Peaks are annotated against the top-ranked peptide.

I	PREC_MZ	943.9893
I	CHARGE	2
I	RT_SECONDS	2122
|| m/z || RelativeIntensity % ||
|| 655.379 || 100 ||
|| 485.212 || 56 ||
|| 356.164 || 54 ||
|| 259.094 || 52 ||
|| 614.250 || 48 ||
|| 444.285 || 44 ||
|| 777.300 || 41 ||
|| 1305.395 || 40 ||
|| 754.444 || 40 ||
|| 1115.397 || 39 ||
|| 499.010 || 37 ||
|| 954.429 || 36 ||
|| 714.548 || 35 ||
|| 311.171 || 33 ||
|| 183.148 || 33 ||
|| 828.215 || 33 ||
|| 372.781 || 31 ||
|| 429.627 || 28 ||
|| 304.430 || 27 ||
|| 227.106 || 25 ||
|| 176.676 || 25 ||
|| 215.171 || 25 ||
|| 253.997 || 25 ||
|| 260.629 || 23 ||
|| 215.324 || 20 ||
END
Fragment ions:
259.094 internal-EE
311.171 internal-VPN
356.164 b3
444.285 y4
485.212 b4
614.250 b5
655.379 y6
754.444 y7
777.300 b6
Likeliest peptide: C(pyrocam)LVEEYVEKVPNPSLK
Probability: 40%
Could also be: nothing close

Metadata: Biological source: Mus musculus. Sample details: strain: C57BL/6; material: testis extract; genotype: Mael knockout; time: 3 months of age; treatment: anti-ORF1p immunoprecipitation; rnase treatment: none. Protease used: trypsin. Instrument used: Q Exactive. Fragmentation used: HCD.